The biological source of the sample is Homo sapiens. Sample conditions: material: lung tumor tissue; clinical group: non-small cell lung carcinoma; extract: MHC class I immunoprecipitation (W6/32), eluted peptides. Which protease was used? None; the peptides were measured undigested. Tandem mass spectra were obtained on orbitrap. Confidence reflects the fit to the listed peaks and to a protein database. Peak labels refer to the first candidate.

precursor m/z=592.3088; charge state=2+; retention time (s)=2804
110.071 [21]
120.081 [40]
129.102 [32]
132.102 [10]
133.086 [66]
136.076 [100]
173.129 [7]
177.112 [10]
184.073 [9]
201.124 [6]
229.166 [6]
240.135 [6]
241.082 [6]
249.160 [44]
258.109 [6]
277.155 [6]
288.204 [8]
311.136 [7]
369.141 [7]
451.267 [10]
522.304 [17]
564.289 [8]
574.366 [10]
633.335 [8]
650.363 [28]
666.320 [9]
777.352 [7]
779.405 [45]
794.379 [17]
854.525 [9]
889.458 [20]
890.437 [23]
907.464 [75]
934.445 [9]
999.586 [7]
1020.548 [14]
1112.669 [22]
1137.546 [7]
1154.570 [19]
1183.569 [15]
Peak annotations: 132.102 y1, 136.076 imm(Y), 249.160 a2, 258.109 QE internal, 277.155 b2, 288.204 y2, 451.267 y3, 522.304 y4, 633.335 y5-NH3, 650.363 y5, 779.405 y6, 889.458 y7-H2O, 890.437 y7-NH3, 907.464 y7, 1020.548 y8
Proposed peptide: YLQEQAYRL (near certain, 99%)
Modified residues: none
Chemical formula: C54H82N14O16
Error: -0.2 ppm
Bond coverage: 8 of 8
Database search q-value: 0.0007
Protein match: F-actin-uncapping protein LRRC16A (CARMIL1, Q5VZK9)
Precursor neutral mass: 1182.603 Da